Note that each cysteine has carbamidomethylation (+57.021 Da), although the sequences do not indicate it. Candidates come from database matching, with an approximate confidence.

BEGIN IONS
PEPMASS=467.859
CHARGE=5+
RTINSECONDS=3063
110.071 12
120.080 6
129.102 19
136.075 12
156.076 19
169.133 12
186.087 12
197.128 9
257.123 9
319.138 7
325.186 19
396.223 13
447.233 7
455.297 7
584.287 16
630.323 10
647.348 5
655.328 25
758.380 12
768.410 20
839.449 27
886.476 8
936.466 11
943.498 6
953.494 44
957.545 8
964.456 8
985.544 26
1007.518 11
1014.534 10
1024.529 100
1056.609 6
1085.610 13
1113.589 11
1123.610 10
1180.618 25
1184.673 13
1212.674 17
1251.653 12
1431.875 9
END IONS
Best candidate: PVQAAYQKVVAGVANALAHKYH
Chance of being right: 99%
Alternative assignments: none
Modifications: none | Calculated monoisotopic mass: 2334.2597 Da | Matched intensity: 83% | Cleavages seen: 19 of 21 | From protein: Hemoglobin subunit beta (HBB, P68871) | Residues: 126-147 | Taxon: Homo sapiens | Neutral mass: 2334.259 Da
Labelled peaks: imm. H at 110.071, imm. Y at 136.075, y(1) at 156.076, a(2) at 169.133, int AN at 186.087, b(2) at 197.128, int ANA at 257.123, y(2) at 319.138, b(3) at 325.186, b(4) at 396.223, y(3) at 447.233, int QKVV at 455.297, y(4) at 584.287, b(6) at 630.323, y(18)^3 at 647.348, y(5) at 655.328, b(7) at 758.380, y(6) at 768.410, y(7) at 839.449, b(8) at 886.476, y(8)-NH3 at 936.466, y(8) at 953.494, a(9) at 957.545, b(9) at 985.544, y(9) at 1024.529, y(11) at 1180.618, a(12) at 1184.673, b(12) at 1212.674, y(12) at 1251.653

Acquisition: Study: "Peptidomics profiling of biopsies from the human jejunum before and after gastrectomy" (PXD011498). Taxonomy: Homo sapiens. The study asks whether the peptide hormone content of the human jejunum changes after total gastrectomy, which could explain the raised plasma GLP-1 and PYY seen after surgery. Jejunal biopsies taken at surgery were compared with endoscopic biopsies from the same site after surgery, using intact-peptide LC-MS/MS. Sample conditions: material: jejunum biopsy tissue; extract: peptides, guanidine HCl homogenate, acetonitrile precipitation, HLB solid phase extraction, reduced and alkylated. Note that the peptides were measured with no protease digestion. Instrument of acquisition: Q Exactive.